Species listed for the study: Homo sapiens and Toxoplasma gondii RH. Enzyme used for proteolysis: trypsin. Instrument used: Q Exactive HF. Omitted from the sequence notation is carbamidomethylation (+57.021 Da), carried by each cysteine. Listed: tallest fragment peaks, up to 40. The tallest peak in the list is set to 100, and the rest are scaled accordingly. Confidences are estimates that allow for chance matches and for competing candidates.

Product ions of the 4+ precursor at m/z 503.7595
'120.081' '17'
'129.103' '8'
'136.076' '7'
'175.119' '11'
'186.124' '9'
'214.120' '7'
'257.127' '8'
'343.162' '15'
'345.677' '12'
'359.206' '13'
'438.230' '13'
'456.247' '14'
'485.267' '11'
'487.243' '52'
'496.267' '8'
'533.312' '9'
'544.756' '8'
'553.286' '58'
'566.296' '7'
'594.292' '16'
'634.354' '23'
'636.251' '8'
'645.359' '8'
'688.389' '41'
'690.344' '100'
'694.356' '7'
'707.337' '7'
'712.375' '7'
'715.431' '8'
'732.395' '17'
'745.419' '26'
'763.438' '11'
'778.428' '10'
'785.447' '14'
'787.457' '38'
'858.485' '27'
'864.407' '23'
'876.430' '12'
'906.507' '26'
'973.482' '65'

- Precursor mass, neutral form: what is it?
  Neutral mass = 4 × (m/z − 1.00728) = 2011.009 Da.

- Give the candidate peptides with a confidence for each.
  {"NVEIQQIVDPWHGHPSR": "very strong, 99%"}

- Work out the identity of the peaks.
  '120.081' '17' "unassigned"
'129.103' '8' "unassigned"
'136.076' '7' "unassigned"
'175.119' '11' "y1"
'186.124' '9' "a2"
'214.120' '7' "b2"
'257.127' '8' "QQ internal"
'343.162' '15' "b3"
'345.677' '12' "y6^2"
'359.206' '13' "y3"
'438.230' '13' "b4-H2O"
'456.247' '14' "b4"
'485.267' '11' "unassigned"
'487.243' '52' "y8^2"
'496.267' '8' "y4"
'533.312' '9' "unassigned"
'544.756' '8' "y9^2"
'553.286' '58' "y5"
'566.296' '7' "b5-H2O"
'594.292' '16' "y10^2"
'634.354' '23' "unassigned"
'636.251' '8' "unassigned"
'645.359' '8' "unassigned"
'688.389' '41' "unassigned"
'690.344' '100' "y6"
'694.356' '7' "b6-H2O"
'707.337' '7' "unassigned"
'712.375' '7' "b6"
'715.431' '8' "unassigned"
'732.395' '17' "unassigned"
'745.419' '26' "unassigned"
'763.438' '11' "unassigned"
'778.428' '10' "unassigned"
'785.447' '14' "unassigned"
'787.457' '38' "unassigned"
'858.485' '27' "unassigned"
'864.407' '23' "unassigned"
'876.430' '12' "y7"
'906.507' '26' "b8-H2O"
'973.482' '65' "y8"

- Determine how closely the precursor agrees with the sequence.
  Theory gives m/z 503.7579; the error is then +3.2 ppm.

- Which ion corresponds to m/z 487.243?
  The signal at m/z 487.243 is annotated y8^2: the last 8 residues (PWHGHPSR), charge 2+.

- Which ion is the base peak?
  The peak at m/z 690.344 comes from y6, that is, the last 6 residues (HGHPSR), charge 1+.

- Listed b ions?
  b2, b3, b4 and b6.